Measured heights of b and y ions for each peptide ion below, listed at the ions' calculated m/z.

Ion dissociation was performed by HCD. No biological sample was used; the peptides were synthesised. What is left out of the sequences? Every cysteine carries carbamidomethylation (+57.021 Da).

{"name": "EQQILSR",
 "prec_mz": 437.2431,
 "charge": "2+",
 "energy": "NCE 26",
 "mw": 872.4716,
 "mz_array": [175.119, 244.663, 258.108, 262.151, 308.692, 372.722, 375.235, 386.167, 488.319, 616.378, 744.436],
 "intensity_array": [11, 1, 10, 57, 3, 1, 100, 3, 53, 69, 1],
 "label": ["y1", "y4++", "b2", "y2", "y5++", "y6++", "y3", "b3", "y4", "y5", "y6"]}

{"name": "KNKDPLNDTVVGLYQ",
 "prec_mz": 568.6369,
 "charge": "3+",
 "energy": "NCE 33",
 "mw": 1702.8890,
 "mz_array": [147.076, 243.145, 292.164, 310.140, 371.240, 405.727, 423.224, 463.241, 480.245, 486.267, 513.764, 563.299, 579.314, 612.833, 641.344, 678.382, 696.404, 697.886, 779.417, 779.430, 810.447, 925.474, 1008.500, 1026.521, 1125.590, 1224.658, 1281.680],
 "intensity_array": [100, 1, 1, 35, 1, 1, 1, 1, 1, 4, 6, 9, 1, 4, 15, 1, 2, 9, 2, 2, 1, 1, 1, 1, 1, 1, 1],
 "label": ["y1", "b2", "b5++", "y2", "b3", "b7++", "y3", "b8++", "y4", "b4", "b9++", "b10++", "y5", "b11++", "b12++", "y6", "b6", "b13++", "b14++", "y7", "b7", "b8", "y9", "b9", "b10", "b11", "b12"]}

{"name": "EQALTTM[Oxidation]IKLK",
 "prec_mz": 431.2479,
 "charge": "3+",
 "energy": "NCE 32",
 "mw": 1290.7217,
 "mz_array": [147.113, 258.108, 260.197, 324.709, 329.146, 375.233, 388.292, 425.757, 482.299, 501.376, 517.818, 648.411, 749.459, 850.507, 963.591],
 "intensity_array": [82, 23, 55, 17, 8, 65, 49, 100, 30, 59, 15, 71, 72, 71, 4],
 "label": ["y1", "b2", "y2", "y5++", "b3", "y6++", "y3", "y7++", "y8++", "y4", "y9++", "y5", "y6", "y7", "y8"]}

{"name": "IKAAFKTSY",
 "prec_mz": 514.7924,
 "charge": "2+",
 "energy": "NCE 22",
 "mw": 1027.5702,
 "mz_array": [182.081, 242.186, 269.113, 313.223, 370.161, 384.261, 424.255, 458.250, 498.256, 531.329, 645.324, 659.424, 716.361, 760.472, 787.398, 847.504, 915.493],
 "intensity_array": [11, 32, 4, 4, 2, 3, 3, 39, 4, 2, 9, 3, 16, 2, 100, 2, 4],
 "label": ["y1", "b2", "y2", "b3", "y3", "b4", "b8++", "y8++", "y4", "b5", "y5", "b6", "y6", "b7", "y7", "b8", "y8"]}

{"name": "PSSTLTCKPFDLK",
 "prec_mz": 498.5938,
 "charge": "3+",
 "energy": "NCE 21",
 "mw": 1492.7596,
 "mz_array": [147.113, 185.092, 260.197, 272.124, 310.176, 373.172, 374.224, 438.218, 454.239, 486.256, 504.763, 561.305, 587.304, 611.829, 617.792, 619.345, 655.345, 674.334, 698.861, 875.429, 907.471, 1008.518],
 "intensity_array": [5, 7, 63, 1, 1, 2, 1, 1, 1, 6, 3, 2, 3, 3, 100, 14, 26, 3, 40, 2, 1, 1],
 "label": ["y1", "b2", "y2", "b3", "y5++", "b4", "y6++", "b8++", "y7++", "b5", "y8++", "y9++", "b6", "y10++", "b11++", "y5", "y11++", "b12++", "y12++", "b8", "y7", "y8"]}

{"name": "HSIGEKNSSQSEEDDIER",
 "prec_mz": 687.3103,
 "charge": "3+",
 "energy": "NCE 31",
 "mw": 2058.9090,
 "mz_array": [175.119, 225.098, 304.162, 338.182, 383.696, 395.204, 417.246, 427.212, 470.728, 524.246, 532.273, 534.757, 560.741, 578.273, 642.794, 647.299, 652.341, 764.829, 768.842, 776.342, 822.343, 833.364, 853.416, 861.874, 905.385, 918.416, 940.448, 961.932, 992.417, 1120.475, 1207.507, 1294.539, 1408.582],
 "intensity_array": [32, 86, 11, 9, 11, 6, 31, 24, 14, 33, 33, 19, 6, 7, 5, 34, 13, 6, 18, 53, 16, 8, 20, 41, 44, 67, 11, 68, 100, 29, 16, 19, 13],
 "label": ["y1", "b2", "y2", "b3", "b7++", "b4", "y3", "b8++", "b9++", "b5", "y4", "b10++", "y9++", "b11++", "b12++", "y5", "b6", "b14++", "y13++", "y6", "b15++", "y14++", "b8", "y15++", "y7", "y16++", "b9", "y17++", "y8", "y9", "y10", "y11", "y12"]}

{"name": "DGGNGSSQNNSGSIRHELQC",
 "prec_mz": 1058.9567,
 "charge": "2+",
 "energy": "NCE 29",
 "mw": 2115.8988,
 "mz_array": [179.048, 307.107, 344.120, 401.142, 420.191, 488.174, 686.293, 703.264, 707.828, 771.858, 784.843, 815.374, 817.307, 842.394, 849.365, 858.890, 887.400, 905.907, 944.422, 955.478, 969.936, 972.932, 1001.443, 1099.531, 1186.563, 1300.606, 1414.649, 1431.621, 1542.708, 1568.680, 1629.740, 1697.722],
 "intensity_array": [10, 18, 5, 6, 13, 9, 18, 7, 6, 7, 7, 23, 5, 39, 51, 16, 42, 59, 18, 11, 100, 23, 90, 33, 39, 27, 39, 15, 11, 6, 10, 10],
 "label": ["y1", "y2", "b4", "b5", "y3", "b6", "y5", "b8", "y12++", "y13++", "b16++", "y14++", "b9", "y6", "b17++", "y15++", "y16++", "b18++", "y17++", "y7", "b19++", "y18++", "y19++", "y9", "y10", "y11", "y12", "b15", "y13", "b16", "y14", "b17"]}

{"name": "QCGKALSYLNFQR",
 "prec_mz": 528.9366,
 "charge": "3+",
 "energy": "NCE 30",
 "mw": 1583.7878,
 "mz_array": [175.119, 303.178, 339.190, 420.722, 450.246, 564.289, 620.346, 648.857, 658.334, 677.373, 728.872, 840.436, 908.429, 927.468, 1040.552, 1111.589],
 "intensity_array": [21, 7, 3, 3, 30, 100, 4, 6, 4, 47, 7, 19, 3, 19, 2, 2],
 "label": ["y1", "y2", "y5++", "y6++", "y3", "y4", "y10++", "y11++", "b6", "y5", "y12++", "y6", "b8", "y7", "y8", "y9"]}

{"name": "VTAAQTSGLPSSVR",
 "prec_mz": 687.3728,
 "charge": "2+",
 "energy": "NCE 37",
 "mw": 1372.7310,
 "mz_array": [175.119, 201.123, 272.160, 274.187, 343.198, 361.219, 448.251, 471.256, 545.304, 572.304, 658.388, 715.410, 802.442, 829.441, 903.489, 1013.526, 1031.548, 1102.585, 1173.622, 1274.670],
 "intensity_array": [23, 21, 20, 5, 16, 5, 5, 3, 100, 1, 10, 42, 70, 1, 92, 8, 38, 22, 17, 2],
 "label": ["y1", "b2", "b3", "y2", "b4", "y3", "y4", "b5", "y5", "b6", "y6", "y7", "y8", "b9", "y9", "b11", "y10", "y11", "y12", "y13"]}

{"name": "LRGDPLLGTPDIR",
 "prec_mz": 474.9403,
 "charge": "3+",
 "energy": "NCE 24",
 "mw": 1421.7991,
 "mz_array": [175.119, 221.624, 250.645, 270.150, 288.203, 301.169, 326.692, 383.235, 403.230, 411.745, 442.241, 462.269, 500.283, 539.294, 601.330, 652.378, 658.352, 765.462, 771.436, 822.483, 923.531],
 "intensity_array": [8, 3, 18, 11, 37, 4, 12, 11, 3, 7, 17, 3, 42, 39, 10, 100, 72, 14, 24, 10, 3],
 "label": ["y1", "b4++", "y4++", "b5++", "y2", "y5++", "b6++", "b7++", "y3", "b8++", "b4", "b9++", "y4", "b5", "y5", "b6", "y6", "b7", "y7", "b8", "b9"]}

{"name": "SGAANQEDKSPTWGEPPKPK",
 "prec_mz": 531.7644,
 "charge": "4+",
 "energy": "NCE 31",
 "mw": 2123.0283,
 "mz_array": [145.061, 147.113, 216.098, 244.166, 283.687, 287.135, 372.261, 376.719, 379.541, 401.178, 469.313, 469.758, 494.720, 529.237, 532.607, 543.247, 566.366, 568.809, 593.770, 612.325, 613.307, 636.987, 658.279, 659.982, 660.666, 679.673, 695.409, 715.321, 733.886, 752.430, 798.407, 862.436, 901.401, 919.458, 938.509, 988.433, 1186.533],
 "intensity_array": [27, 5, 19, 17, 52, 7, 2, 2, 1, 4, 18, 7, 3, 4, 9, 4, 100, 5, 5, 4, 7, 6, 4, 2, 6, 5, 7, 4, 4, 30, 7, 2, 6, 3, 9, 6, 2],
 "label": ["b2", "y1", "b3", "y2", "y5++", "b4", "y3", "y7++", "y10+++", "b5", "y4", "y8++", "b10++", "b6", "y14+++", "b11++", "y5", "y10++", "b12++", "y11++", "y16+++", "y17+++", "b7", "b19+++", "y18+++", "y19+++", "y6", "b14++", "y13++", "y7", "y14++", "y15++", "b9", "y16++", "y8", "b10", "b12"]}

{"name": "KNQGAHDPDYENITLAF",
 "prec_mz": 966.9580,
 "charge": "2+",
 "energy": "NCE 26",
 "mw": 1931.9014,
 "mz_array": [166.086, 237.123, 243.145, 350.207, 371.204, 428.225, 451.255, 499.262, 563.749, 564.339, 628.271, 636.321, 685.292, 741.834, 751.348, 753.349, 792.358, 848.900, 884.418, 963.428, 970.488, 1126.491, 1182.568, 1255.534, 1369.577, 1434.654, 1482.661],
 "intensity_array": [1, 6, 1, 2, 1, 1, 5, 3, 1, 1, 3, 6, 25, 45, 21, 1, 65, 74, 100, 4, 1, 3, 3, 3, 1, 1, 3],
 "label": ["y1", "y2", "b2", "y3", "b3", "b4", "y4", "b5", "b10++", "y5", "b11++", "b6", "b12++", "b13++", "b7", "y13++", "b14++", "b15++", "b16++", "b9", "y8", "b10", "y10", "b11", "b12", "y12", "b13"]}

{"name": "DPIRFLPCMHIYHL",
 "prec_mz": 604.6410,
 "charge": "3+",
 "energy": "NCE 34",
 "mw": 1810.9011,
 "mz_array": [132.102, 213.087, 269.161, 315.174, 326.171, 341.687, 371.716, 407.207, 420.242, 432.224, 482.272, 500.258, 535.749, 545.308, 629.341, 634.307, 682.367, 690.849, 742.425, 772.381, 813.408, 973.438, 999.508, 1070.491, 1130.549],
 "intensity_array": [100, 33, 97, 10, 12, 34, 21, 8, 10, 47, 36, 8, 19, 19, 37, 92, 46, 48, 83, 24, 15, 9, 17, 14, 36],
 "label": ["y1", "b2", "y2", "b5++", "b3", "y5++", "b6++", "y6++", "b7++", "y3", "b4", "b8++", "y8++", "y4", "b5", "b10++", "y5", "b11++", "b6", "b12++", "y6", "y7", "b8", "y8", "b9"]}